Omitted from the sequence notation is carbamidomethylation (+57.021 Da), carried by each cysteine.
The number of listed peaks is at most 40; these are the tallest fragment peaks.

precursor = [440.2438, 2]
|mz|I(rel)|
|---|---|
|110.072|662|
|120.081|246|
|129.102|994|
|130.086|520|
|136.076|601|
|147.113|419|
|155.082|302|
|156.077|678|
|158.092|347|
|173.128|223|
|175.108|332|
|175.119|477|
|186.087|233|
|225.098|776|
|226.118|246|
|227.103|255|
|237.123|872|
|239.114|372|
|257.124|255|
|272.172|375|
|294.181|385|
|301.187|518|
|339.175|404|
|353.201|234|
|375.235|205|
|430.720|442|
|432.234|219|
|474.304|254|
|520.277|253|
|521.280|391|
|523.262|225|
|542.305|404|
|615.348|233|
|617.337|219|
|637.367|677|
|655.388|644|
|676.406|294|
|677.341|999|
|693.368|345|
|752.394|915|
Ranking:
#1 SHLNVPGR - 90%
Modifications: none; Theoretical neutral mass: 878.4722 Da; Mass error: +0.9 ppm; Source protein: Dbl homology (DH) domain (A0A0F7SGS2); Order taken from the database: S1-H2, N4-G7
Peaks accounted for: 175.119 [y1] | 542.305 [y5] | 655.388 [y6] | 225.098 [b2] | 158.092 [y1-17] | 110.072 [H immonium]

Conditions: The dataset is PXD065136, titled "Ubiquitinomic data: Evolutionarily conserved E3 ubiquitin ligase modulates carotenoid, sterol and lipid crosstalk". Sample source (organism): Phaffia rhodozyma. Experimental condition: strain: CBS 6938; genotype: wild type; material: cells; time: 12 h culture; extract: K-ε-GG ubiquitin remnant peptide enrichment. The proteins underwent trypsin digestion. Acquired on Q Exactive HF-X with HCD.